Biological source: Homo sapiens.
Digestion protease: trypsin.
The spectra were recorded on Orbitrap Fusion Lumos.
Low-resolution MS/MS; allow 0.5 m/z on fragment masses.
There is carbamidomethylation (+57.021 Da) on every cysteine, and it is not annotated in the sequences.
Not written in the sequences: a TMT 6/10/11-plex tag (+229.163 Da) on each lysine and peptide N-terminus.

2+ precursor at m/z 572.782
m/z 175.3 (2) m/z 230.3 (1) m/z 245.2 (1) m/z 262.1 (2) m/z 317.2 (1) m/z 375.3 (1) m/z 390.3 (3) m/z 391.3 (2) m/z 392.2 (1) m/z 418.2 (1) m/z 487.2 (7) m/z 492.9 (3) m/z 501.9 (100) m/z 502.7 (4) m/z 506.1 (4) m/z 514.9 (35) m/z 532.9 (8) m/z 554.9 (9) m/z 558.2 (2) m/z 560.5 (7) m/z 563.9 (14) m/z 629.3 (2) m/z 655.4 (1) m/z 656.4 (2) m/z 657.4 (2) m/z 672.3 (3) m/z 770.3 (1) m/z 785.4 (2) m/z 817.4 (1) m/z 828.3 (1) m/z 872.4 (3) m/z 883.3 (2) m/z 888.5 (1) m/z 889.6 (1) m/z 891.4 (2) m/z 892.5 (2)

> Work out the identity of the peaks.
a2 390.3
b3-H3PO4 487.2
b4-H3PO4 558.2
y5 560.5
p-H2O++ 563.9
y6-H3PO4 629.3
b5-H3PO4 672.3
b6-H3PO4 785.4
b7-H3PO4 872.4

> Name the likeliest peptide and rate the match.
{"STS(ph)ANISR": "high, 98%"}

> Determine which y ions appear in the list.
y5.

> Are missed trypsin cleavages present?
None were missed.

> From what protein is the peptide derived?
Potassium voltage-gated channel subfamily KQT member 5 (KCNQ5, Q9NR82), residues 679 to 686.

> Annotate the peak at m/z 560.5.
The peak at m/z 560.5 is the ion y5, which here means the last 5 residues (ANISR), charge 1+.